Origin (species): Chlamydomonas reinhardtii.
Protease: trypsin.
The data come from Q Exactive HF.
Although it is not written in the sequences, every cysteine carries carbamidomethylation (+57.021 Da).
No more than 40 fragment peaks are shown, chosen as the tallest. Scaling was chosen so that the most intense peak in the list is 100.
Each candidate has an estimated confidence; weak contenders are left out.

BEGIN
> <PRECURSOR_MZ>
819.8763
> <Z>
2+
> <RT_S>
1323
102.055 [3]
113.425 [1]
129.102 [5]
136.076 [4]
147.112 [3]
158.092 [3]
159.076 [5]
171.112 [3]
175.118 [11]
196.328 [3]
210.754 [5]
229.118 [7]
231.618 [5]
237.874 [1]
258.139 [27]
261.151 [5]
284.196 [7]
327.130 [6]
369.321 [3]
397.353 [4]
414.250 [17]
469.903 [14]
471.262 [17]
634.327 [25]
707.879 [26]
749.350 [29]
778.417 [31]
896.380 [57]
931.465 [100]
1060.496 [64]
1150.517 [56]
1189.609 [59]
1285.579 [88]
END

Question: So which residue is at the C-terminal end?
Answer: That is arginine (R).

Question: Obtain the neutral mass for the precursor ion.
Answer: First m/z − 1.00728, then × 2: 1637.738 Da.

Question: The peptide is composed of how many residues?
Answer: The peptide has 15 residues.

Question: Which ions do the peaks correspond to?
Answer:
175.118: y1 +R
414.250: y4 +PAA
471.262: y5 +G
634.327: y6 +Y
749.350: y7 +D
896.380: y8 +M[Oxidation]
159.076: b2 +SA
258.139: b3 +V
158.092: y1-NH3
1060.496: y10-CH4SO
102.055: E immonium
136.076: Y immonium

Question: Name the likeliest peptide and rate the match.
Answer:
  SAVEQEVM[Oxidation]DYGPAAR - confident